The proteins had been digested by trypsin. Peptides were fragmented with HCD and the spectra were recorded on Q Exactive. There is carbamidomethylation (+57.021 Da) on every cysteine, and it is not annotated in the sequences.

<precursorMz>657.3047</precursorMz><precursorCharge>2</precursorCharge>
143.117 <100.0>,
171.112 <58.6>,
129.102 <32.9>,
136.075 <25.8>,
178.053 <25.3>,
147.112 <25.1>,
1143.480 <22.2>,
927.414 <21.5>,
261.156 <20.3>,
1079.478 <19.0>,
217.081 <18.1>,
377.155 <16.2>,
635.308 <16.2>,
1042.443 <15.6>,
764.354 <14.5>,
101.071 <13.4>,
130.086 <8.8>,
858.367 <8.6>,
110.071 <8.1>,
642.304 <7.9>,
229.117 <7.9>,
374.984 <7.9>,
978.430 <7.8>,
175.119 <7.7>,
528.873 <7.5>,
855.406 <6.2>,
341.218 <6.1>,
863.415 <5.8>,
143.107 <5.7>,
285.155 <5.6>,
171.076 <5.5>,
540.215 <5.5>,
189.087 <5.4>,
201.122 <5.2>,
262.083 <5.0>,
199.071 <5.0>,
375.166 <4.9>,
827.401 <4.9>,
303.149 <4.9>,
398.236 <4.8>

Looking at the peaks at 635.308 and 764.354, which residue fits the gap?
The residue mass of glutamate (E) is 129.043, which matches the gap of 129.046.

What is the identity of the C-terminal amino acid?
Lysine, symbol K.

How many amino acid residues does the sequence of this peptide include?
It has 11 residues.

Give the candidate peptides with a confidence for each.
AVTDYENM(+15.99)INK (0.99)

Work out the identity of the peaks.
129.102 -> y1-H2O, 130.086 -> y1-NH3, 136.075 -> imm(Y), 143.117 -> a2, 147.112 -> y1, 171.112 -> b2, 189.087 -> internal TD-CO, 199.071 -> internal TD-H2O, 201.122 -> internal VT, 217.081 -> internal TD, 261.156 -> y2, 262.083 -> internal NM(+15.99), 375.166 -> internal NM(+15.99)I, 635.308 -> y5, 764.354 -> y6, 863.415 -> y7-CH4SO, 927.414 -> y7, 1042.443 -> y8, 1143.480 -> y9

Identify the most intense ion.
The signal at m/z 143.117 corresponds to a2, namely the first 2 residues (AV), charge 1+, minus CO.